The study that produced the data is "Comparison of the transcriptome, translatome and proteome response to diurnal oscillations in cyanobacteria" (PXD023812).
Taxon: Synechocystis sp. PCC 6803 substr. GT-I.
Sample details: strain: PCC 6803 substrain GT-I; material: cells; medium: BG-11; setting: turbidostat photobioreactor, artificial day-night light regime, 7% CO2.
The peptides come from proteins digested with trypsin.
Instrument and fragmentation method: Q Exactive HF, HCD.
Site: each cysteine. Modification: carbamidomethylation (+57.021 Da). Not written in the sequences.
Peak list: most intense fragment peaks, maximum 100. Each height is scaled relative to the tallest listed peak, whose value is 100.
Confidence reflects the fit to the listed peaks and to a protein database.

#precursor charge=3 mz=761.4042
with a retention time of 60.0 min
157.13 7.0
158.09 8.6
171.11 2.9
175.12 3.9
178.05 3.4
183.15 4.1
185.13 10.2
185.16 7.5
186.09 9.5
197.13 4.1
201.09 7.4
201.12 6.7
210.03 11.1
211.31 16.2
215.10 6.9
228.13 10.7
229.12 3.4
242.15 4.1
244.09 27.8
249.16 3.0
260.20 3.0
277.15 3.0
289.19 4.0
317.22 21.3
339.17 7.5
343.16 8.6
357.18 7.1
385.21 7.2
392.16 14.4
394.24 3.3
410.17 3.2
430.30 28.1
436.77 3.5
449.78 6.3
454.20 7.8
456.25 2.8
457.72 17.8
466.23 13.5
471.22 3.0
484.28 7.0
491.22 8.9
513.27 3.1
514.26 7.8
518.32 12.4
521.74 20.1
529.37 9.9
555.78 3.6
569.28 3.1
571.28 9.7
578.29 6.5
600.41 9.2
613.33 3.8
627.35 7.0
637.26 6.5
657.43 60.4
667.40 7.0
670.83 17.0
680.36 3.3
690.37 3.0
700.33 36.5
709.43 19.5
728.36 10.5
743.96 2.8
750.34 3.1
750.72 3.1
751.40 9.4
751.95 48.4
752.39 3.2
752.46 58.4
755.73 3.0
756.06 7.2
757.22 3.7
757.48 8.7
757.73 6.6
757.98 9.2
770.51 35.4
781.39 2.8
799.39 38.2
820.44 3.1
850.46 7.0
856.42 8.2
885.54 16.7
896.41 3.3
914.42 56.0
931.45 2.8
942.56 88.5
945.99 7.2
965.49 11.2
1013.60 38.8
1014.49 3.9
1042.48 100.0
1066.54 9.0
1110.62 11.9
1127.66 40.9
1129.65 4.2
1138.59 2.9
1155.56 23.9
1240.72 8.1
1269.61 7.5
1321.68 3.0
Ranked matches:
#1 ADDRIEVDQLNAGDLGAVLGLK: high, 99%
PTMs: none
Cleavages seen: 16 of 21
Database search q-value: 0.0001
Species: Synechocystis sp.
Observed mass: 2281.191 Da
Stretches of unproven order: A1-I5, L21-K22
Matched peaks: {"internal NA-CO": 158.09, "internal LG": 171.11, "internal NA": 186.09, "internal EV-CO": 201.12, "internal VD": 215.10, "internal LN": 228.13, "internal EV": 229.12, "internal QL": 242.15, "internal DQ": 244.09, "y2": 260.20, "y3": 317.22, "internal VDQ": 343.16, "internal DQL": 357.18, "y4": 430.30, "internal VDQL": 456.25, "b8^2+": 457.72, "internal DQLN": 471.22, "internal DRIE": 514.26, "b9^2+": 521.74, "y5": 529.37, "b10-H2O^2+": 569.28, "b5": 571.28, "b10^2+": 578.29, "y6": 600.41, "y7": 657.43, "b12^2+": 670.83, "b6": 700.33, "p-NH3^3+": 755.73, "p-NH3^3+ 13C": 756.06, "y8": 770.51, "b7-H2O": 781.39, "b7": 799.39, "y9": 885.54, "b8-H2O": 896.41, "b8": 914.42, "y10": 942.56, "y11": 1013.60, "a9": 1014.49, "b9": 1042.48, "y12-NH3": 1110.62, "b10": 1155.56, "y13": 1240.72, "b11": 1269.61}
Likely also present: LAEAVAEDFSNATDVADYLAAK (3+), giving b2 185.13, y3 289.19, b4 385.21, b5 484.28, y6 680.36, y7 751.40, y8 850.46, y9 965.49, y10 1066.54